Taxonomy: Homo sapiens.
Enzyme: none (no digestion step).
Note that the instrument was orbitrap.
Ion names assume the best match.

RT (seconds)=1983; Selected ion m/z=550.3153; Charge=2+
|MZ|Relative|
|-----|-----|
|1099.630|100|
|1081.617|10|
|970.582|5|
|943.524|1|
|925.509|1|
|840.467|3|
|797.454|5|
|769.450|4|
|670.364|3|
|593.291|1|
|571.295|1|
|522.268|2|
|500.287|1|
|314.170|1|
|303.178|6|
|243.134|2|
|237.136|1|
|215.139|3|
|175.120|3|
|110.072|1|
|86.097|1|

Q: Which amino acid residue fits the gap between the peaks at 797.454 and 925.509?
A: The separation is 128.055, consistent with glutamine (Q) at residue mass 128.059.

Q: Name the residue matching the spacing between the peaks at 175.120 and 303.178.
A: The spacing comes out at 128.058. That corresponds to glutamine (Q), residue mass 128.059.

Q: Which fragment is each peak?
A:
  86.097 immonium L/I
  175.120 y1
  215.139 a2
  243.134 b2
  303.178 y2
  314.170 b3
  571.295 y4-NH3
  670.364 y5-NH3
  797.454 b7
  840.467 y7-NH3
  925.509 b8
  970.582 y8
  1099.630 precursor

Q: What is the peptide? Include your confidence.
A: ELAVVREQR - 0.99

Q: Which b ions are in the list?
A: b2, b3, b7 and b8.

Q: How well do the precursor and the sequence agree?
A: +1.4 ppm, based on a calculated m/z of 550.3146.